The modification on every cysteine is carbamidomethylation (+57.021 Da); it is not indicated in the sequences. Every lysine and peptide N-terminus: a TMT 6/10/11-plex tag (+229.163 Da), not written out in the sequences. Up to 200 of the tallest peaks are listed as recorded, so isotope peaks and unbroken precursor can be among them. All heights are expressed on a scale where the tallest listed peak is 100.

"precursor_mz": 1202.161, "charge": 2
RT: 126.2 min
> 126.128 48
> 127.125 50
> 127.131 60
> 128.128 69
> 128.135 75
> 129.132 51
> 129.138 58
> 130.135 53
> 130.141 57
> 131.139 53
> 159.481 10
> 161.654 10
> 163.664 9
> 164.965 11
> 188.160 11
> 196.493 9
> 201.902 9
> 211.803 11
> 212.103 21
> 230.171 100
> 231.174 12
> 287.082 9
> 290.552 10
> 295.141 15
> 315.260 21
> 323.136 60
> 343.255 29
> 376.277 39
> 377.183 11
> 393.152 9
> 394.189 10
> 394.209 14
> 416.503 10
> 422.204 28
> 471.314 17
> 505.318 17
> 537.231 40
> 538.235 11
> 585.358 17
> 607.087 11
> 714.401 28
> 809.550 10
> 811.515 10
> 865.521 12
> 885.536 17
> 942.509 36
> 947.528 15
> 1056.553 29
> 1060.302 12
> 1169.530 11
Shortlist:
* LQNELDNVSTLLEEAEK (confidence 0.99)
Mods: only the fixed ones
Chemical formula: C98[13C]8H177N23[15N]2O37
Bond coverage: 9 of 16
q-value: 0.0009
Organism: Mus musculus
Measured neutral mass: 2402.307 Da
Residues the ladder does not order: L5-D6, V8-L11, L12-A15
Annotation: 126.13 -> reporter ion; 127.13 -> reporter ion; 127.13 -> reporter ion; 128.13 -> reporter ion; 128.14 -> reporter ion; 129.13 -> reporter ion; 129.14 -> reporter ion; 130.14 -> reporter ion; 130.14 -> reporter ion; 131.14 -> reporter ion; 230.17 -> cleaved tag; 231.17 -> cleaved tag iso1; 315.26 -> a1; 343.26 -> b1; 376.28 -> y1; 471.31 -> b2; 505.32 -> y2; 585.36 -> b3; 714.40 -> b4; 942.51 -> b6; 947.53 -> y6; 1056.55 -> b7

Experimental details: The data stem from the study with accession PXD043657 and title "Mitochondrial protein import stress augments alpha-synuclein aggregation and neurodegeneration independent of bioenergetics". Derived from Mus musculus. The digestion used trypsin. Instrument of acquisition: Orbitrap Fusion Lumos.